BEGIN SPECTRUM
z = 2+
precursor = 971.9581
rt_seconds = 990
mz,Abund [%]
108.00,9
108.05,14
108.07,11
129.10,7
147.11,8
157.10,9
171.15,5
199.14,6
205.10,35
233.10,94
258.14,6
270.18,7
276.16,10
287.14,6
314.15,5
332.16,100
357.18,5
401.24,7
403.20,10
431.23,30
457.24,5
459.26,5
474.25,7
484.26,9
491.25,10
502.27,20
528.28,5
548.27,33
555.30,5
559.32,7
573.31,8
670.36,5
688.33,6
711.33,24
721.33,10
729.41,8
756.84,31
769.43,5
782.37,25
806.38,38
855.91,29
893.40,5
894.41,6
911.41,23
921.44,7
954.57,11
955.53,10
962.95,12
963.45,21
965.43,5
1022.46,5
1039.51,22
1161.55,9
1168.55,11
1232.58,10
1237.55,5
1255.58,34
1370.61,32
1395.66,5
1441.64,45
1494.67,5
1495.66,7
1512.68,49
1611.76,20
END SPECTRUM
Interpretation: TMVVAADSEKEAYGSQEK, secure
Mods: none | Calculated mass: 1941.8990 Da | Matched intensity: 85% | Bonds covered: 16 of 17 | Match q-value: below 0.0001 | Protein: Alpha-2-macroglobulin domain protein (Celly_1124, F0RFK4) | Position in protein: 1211-1228 | Protein's organism: Cellulophaga lytica | Neutral mass: 1941.902 Da | Residues whose order the peaks leave open: S15-Q16
Assignments: y1-H2O 129.10, y1 147.11, internal VV-CO 171.15, internal VV 199.14, a2 205.10, b2 233.10, internal VVA 270.18, y2 276.16, b3-H2O 314.15, b3 332.16, internal VAAD 357.18, b4 431.23, b5-H2O 484.26, y4 491.25, b5 502.27, y5 548.27, b6-H2O 555.30, b6 573.31, b7 688.33, y6 711.33, y13^2+ 721.33, y14^2+ 756.84, y7 782.37, y15^2+ 806.38, y16^2+ 855.91, y8-H2O 893.40, y8 911.41, y17^2+ 921.44, precursor-H2O^2+ 962.95, precursor-NH3^2+ 963.45, y9 1039.51, b11 1161.55, y10 1168.55, b12 1232.58, y11 1255.58, y12 1370.61, b13 1395.66, y13 1441.64, y14-H2O 1494.67, y14-NH3 1495.66, y14 1512.68, y15 1611.76

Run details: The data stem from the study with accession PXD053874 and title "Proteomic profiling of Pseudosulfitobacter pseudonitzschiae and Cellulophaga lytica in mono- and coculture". Species in the dataset: Cellulophaga lytica and Pseudosulfitobacter pseudonitzschiae. Recorded for this sample: material: cells from agar colonies; medium: RMAR agar (1.2% agar). Proteins were cut into peptides with trypsin. Fragmentation was carried out by HCD, with Orbitrap Exploris 480 as the instrument.